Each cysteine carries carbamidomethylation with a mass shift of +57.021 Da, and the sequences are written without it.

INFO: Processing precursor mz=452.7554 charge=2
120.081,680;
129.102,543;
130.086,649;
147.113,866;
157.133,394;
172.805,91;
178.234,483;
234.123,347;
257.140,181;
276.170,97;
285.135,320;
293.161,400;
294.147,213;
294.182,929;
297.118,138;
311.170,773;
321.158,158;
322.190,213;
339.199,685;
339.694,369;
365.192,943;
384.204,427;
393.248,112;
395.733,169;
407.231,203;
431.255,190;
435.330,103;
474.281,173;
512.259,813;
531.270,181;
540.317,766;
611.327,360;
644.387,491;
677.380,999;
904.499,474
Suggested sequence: [+43.0058]-ALHFVFK, fairly high, 90%
Elemental formula: C45H65N11O9
Explained intensity: 64%
Backbone bonds with an ion: 6 of 6
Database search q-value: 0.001
Marked peaks: 147.113 [y1 +K], 294.182 [y2 +F], 393.248 [y3 +V], 540.317 [y4 +F], 677.380 [y5 +H], 395.733 [y6²⁺ +L], 365.192 [b3 +[+43.0058]-ALH], 512.259 [b4 +F], 611.327 [b5 +V], 129.102 [y1-H2O], 130.086 [y1-NH3], 276.170 [y2-H2O], 904.499 [p], 257.140 [internal HF-CO], 285.135 [internal HF], 384.204 [internal HFV], 531.270 [internal HFVF], 120.081 [imm F]

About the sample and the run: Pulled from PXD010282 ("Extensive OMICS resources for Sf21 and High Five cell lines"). Species in the dataset: Spodoptera frugiperda and Trichoplusia ni. Conditions of this sample: strain: High Five; material: cells; extract: tryptic peptides, high pH reversed-phase prefractionated; method: MaxQuant Andromeda peak list, HCD FTMS. Digestion of the proteins employed trypsin. Fragment m/z values are singly charged equivalents where a charge could be assigned, and as recorded otherwise.